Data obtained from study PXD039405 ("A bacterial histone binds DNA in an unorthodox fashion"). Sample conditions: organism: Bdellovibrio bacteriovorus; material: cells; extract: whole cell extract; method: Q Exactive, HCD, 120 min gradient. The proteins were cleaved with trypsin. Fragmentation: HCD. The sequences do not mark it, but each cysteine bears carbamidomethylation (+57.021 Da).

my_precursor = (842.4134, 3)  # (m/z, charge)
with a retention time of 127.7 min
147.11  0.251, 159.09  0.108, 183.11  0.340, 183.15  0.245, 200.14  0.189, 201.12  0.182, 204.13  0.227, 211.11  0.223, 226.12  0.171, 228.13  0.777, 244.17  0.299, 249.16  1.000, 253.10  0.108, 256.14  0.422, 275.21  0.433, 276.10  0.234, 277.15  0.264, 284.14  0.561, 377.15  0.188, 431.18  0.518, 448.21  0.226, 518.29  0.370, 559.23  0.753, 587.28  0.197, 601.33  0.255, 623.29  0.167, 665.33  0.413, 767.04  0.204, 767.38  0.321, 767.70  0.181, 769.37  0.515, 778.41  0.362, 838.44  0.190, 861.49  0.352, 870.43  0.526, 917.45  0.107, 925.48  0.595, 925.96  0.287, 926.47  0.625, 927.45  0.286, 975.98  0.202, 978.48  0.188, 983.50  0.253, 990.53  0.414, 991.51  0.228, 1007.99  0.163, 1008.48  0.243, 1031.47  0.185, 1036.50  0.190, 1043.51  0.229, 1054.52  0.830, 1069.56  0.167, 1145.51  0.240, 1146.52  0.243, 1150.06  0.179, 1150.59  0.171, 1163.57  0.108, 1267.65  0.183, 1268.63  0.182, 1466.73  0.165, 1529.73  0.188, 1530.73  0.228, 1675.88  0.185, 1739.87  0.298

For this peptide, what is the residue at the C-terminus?
Lysine (K).

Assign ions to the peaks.
y(1) at 147.11; y(2) at 275.21; y(5) at 518.29; y(6) at 665.33; y(7) at 778.41; y(8) at 925.48; y(9) at 1054.52; y(11) at 1267.65; y(13) at 1529.73; y(15) at 1739.87; y(15)(2+) at 870.43; y(17)(2+) at 1007.99; b(2) at 228.13; y(6)-CH4SO at 601.33; y(8)-CH4SO at 861.49; y(9)-CH4SO at 990.53; y(9)-H2O at 1036.50; y(15)-CH4SO at 1675.88; y(15)-CH4SO(2+) at 838.44; y(16)-NH3(2+) at 925.96; y(17)-CH4SO(2+) at 975.98; b(2)-NH3 at 211.11; b(8)-H2O at 978.48; a(2) at 200.14; int M[Oxidation]GA at 276.10; int FDN at 377.15; int PWM[Oxidation] at 431.18; int PWM[Oxidation]Q at 559.23; int PIFDN at 587.28; int PWM[Oxidation]QPI at 769.37; immonium W at 159.09; y(16)-NH3(2+) 13C at 926.47; y(13) 13C at 1530.73

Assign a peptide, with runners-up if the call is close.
{"LNPWM[Oxidation]QPIFDNVEFLM[Oxidation]GADKK": 0.99}

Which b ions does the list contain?
b2.

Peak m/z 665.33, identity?
The peak at m/z 665.33 comes from y(6), that is, the last 6 residues (MGADKK), charge 1+.

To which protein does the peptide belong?
Phosphate starvation-inducible protein PhoH (B9G79_14665, A0A1Z3NB83, Bdellovibrio bacteriovorus), residues 314 to 334 (not unique: other genes encoding it, 2).

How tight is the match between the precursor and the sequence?
The error is +2.1 ppm, given a calculated m/z of 842.4116.